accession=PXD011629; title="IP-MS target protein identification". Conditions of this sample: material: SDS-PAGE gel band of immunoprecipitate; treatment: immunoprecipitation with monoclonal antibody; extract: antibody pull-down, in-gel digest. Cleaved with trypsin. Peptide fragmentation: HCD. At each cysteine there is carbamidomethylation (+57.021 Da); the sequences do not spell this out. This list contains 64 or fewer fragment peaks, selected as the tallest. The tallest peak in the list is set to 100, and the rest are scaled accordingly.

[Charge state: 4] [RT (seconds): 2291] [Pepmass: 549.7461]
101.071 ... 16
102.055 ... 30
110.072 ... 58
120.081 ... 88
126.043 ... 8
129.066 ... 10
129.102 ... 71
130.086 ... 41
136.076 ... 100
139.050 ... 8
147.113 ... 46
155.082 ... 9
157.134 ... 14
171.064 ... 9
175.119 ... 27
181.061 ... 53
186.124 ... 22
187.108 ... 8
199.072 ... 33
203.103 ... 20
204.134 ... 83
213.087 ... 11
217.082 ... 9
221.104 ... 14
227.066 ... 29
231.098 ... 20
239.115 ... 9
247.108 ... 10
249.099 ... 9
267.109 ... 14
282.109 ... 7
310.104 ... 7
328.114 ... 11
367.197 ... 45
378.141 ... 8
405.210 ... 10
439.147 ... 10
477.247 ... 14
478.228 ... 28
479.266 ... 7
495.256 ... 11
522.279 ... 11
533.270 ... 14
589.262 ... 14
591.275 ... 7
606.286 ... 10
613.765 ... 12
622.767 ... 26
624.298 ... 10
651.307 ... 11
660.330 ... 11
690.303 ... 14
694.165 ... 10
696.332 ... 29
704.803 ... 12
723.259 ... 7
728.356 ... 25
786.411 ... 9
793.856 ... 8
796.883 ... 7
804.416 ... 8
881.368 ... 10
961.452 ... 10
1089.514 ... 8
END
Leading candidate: EDTEEHHLRDYFEQYGK - high
Modified residues: none; Molecular formula: C96H134N26O34; Calculated mass: 2194.9556 Da; Backbone bonds with an ion: 8 of 16; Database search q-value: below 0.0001; Order not shown by the fragments: E1-D2, T3-E5, H7-F12
Fragment matches: 101.071 imm Q, 102.055 a_1+, 110.072 imm H, 120.081 imm F, 129.102 y_1-H2O+, 130.086 y_1-NH3+, 136.076 imm Y, 147.113 y_1+, 186.124 y_2-H2O+, 187.108 y_2-NH3+, 203.103 internal TE-CO, 204.134 y_2+, 213.087 internal TE-H2O, 217.082 a_2+, 227.066 b_2-H2O+, 231.098 internal TE, 239.115 internal EH-CO, 249.099 internal EH-H2O, 267.109 internal EH, 328.114 b_3-H2O+, 367.197 y_3+, 477.247 y_4-H2O+, 478.228 y_4-NH3+, 495.256 y_4+, 522.279 internal HLRD, 606.286 y_5-H2O+, 622.767 b_10-H2O++, 624.298 y_5+, 651.307 y_15+++, 723.259 b_6-H2O+, 728.356 y_11++, 796.883 y_12++